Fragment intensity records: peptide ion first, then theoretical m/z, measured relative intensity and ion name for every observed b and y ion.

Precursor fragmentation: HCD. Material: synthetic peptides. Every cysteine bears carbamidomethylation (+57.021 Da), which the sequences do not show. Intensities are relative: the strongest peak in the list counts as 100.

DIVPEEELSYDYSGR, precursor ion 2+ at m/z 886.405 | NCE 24
229.118|23.0 "b2"
319.172|1.0 "y3"
328.187|6.0 "b3"
482.236|2.0 "y4"
597.263|2.0 "y5"
722.815|100.0 "y12^2"
760.326|3.0 "y6"
772.349|12.0 "y13^2"
847.358|8.0 "y7"
960.442|4.0 "y8"
1089.485|3.0 "y9"
1218.527|4.0 "y10"
1347.570|2.0 "y11"
1444.623|28.0 "y12"

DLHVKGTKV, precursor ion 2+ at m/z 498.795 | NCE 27
118.086|7.4 "y1"
229.118|3.2 "b2"
246.181|8.4 "y2"
366.177|43.2 "b3"
384.740|89.5 "y7^2"
404.250|8.4 "y4"
440.256|100.0 "b8^2"
441.282|34.7 "y8^2"
465.246|17.9 "b4"
532.345|24.2 "y5"
593.341|4.2 "b5"
631.414|31.6 "y6"
751.410|11.6 "b7"
768.473|17.9 "y7"

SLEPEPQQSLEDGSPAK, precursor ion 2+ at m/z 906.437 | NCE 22
201.123|6.0 "b2"
315.203|4.0 "y3"
330.166|7.0 "b3"
459.256|2.0 "y5"
556.261|5.0 "b5"
574.283|1.0 "y6"
628.810|12.0 "y12^2"
703.326|1.0 "y7"
741.857|100.0 "y14^2"
806.378|12.0 "y15^2"
903.442|2.0 "y9"
1256.612|8.0 "y12"
1482.707|5.0 "y14"

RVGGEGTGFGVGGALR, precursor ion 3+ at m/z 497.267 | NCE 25
175.119|2.0 "y1"
286.679|4.0 "y6^2"
329.169|2.0 "b7^2"
357.680|2.0 "b8^2"
359.240|3.0 "y3"
388.724|3.0 "y8^2"
416.262|14.0 "y4"
431.214|4.0 "b9^2"
459.725|14.0 "b10^2"
473.283|100.0 "y5"
499.262|4.0 "b5"
509.259|3.0 "b11^2"
537.770|2.0 "b12^2"
556.284|4.0 "b6"
572.352|13.0 "y6"
629.373|45.0 "y7"
657.331|8.0 "b7"
658.341|2.0 "b15^2"
714.353|38.0 "b8"
776.441|4.0 "y8"
833.463|5.0 "y9"
861.421|14.0 "b9"
918.443|42.0 "b10"

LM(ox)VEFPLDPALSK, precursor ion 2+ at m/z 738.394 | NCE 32
147.113|2.0 "y1"
234.145|10.0 "y2"
261.127|83.0 "b2"
347.229|7.0 "y3"
360.195|25.0 "b3"
418.266|2.0 "y4"
420.745|3.0 "y8^2"
489.238|14.0 "b4"
515.319|100.0 "y5"
630.346|8.0 "y6"
636.306|3.0 "b5"
743.430|3.0 "y7"
840.483|45.0 "y8"
987.551|19.0 "y9"
1116.594|10.0 "y10"
1215.662|16.0 "y11"

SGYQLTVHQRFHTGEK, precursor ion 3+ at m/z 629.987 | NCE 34
145.061|12.0 "b2"
147.113|33.0 "y1"
276.155|5.0 "y2"
286.145|4.0 "y5^2"
308.124|22.0 "b3"
333.177|21.0 "y3"
434.225|30.0 "y4"
436.183|8.0 "b4"
501.759|10.0 "y8^2"
570.289|50.0 "y9^2"
571.283|13.0 "y5"
619.823|19.0 "y10^2"
670.347|83.0 "y11^2"
726.889|100.0 "y12^2"
790.918|40.0 "y13^2"
872.450|10.0 "y14^2"
874.453|10.0 "y7"
900.961|9.0 "y15^2"
1002.512|15.0 "y8"
1139.570|16.0 "y9"